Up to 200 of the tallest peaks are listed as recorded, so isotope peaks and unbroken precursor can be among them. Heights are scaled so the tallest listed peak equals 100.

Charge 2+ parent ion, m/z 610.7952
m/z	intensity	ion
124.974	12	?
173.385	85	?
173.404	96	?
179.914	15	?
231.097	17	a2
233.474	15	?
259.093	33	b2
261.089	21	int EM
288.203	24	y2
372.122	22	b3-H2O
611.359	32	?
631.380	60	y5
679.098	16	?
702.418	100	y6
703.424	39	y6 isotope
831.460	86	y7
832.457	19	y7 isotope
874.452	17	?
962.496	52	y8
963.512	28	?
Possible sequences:
  EEMEATIELR (secure)
Modifications: none
Molecular formula: C50H85N13O20S
Bond coverage: 5 of 9
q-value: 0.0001
Protein: 50S ribosomal protein L25 (rplY, A0A0D8FUX0)
Residues: 98-107
Protein's organism: Ferrimicrobium acidiphilum
Order not shown by the fragments: T6-E8, L9-R10

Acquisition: The sample originates from Ferrimicrobium acidiphilum DSM 19497. Recorded for this sample: run type: fraction series; strain: DSM 19497; material: cells; fraction: basic reverse phase fraction 02. The digestion used trypsin. Mass spectrometer: Orbitrap Fusion. Fragmentation method: HCD.